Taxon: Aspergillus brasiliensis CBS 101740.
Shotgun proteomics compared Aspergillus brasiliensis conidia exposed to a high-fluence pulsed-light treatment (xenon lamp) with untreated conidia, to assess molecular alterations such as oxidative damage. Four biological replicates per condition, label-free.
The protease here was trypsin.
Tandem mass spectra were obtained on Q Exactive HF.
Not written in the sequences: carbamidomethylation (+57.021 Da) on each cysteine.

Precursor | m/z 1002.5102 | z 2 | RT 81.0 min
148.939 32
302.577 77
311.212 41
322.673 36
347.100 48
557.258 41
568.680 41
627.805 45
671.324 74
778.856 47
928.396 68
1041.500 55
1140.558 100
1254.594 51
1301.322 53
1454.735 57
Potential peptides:
1) ALRENDNDIVNSIM(ox)ALSI	fairly confident
Chemical formula: C83H142N24O31S
Calculated monoisotopic mass: 2002.9994 Da
Intensity explained: 52%
Bonds covered: 6 of 17
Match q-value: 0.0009
Species: Aspergillus brasiliensis
Marked peaks: b11++ (627.805) | b12++ (671.324) | b8 (928.396) | b9 (1041.500) | b10 (1140.558) | b11 (1254.594) | b13 (1454.735)